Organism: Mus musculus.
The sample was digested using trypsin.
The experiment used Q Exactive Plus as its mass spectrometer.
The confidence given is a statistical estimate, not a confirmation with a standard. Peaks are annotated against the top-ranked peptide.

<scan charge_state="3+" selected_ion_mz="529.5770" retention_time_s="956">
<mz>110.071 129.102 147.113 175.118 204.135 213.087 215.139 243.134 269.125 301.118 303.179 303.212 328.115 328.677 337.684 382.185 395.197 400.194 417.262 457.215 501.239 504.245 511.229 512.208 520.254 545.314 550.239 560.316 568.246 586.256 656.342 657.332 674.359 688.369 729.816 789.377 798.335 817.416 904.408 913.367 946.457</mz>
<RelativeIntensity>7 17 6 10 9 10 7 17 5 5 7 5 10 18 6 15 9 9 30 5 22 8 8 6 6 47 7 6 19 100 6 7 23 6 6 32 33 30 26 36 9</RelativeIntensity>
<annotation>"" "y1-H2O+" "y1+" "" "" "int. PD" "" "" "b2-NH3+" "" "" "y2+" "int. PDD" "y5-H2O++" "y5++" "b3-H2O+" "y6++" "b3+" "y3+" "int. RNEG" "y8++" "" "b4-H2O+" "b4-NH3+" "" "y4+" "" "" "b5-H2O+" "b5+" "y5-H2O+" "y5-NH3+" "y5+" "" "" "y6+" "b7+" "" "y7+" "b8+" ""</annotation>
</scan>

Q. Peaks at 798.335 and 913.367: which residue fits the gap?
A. The interval measures 115.032 and matches aspartate (D), residue mass 115.027.

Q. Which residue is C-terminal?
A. Lysine (K)

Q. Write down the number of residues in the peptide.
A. Peptide length = 13 residues.

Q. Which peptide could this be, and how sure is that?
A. ERNEGPDDEQNRK - 99%

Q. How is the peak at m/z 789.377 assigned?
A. It is y6+ at m/z 789.377: the last 6 residues (DEQNRK), charge 1+.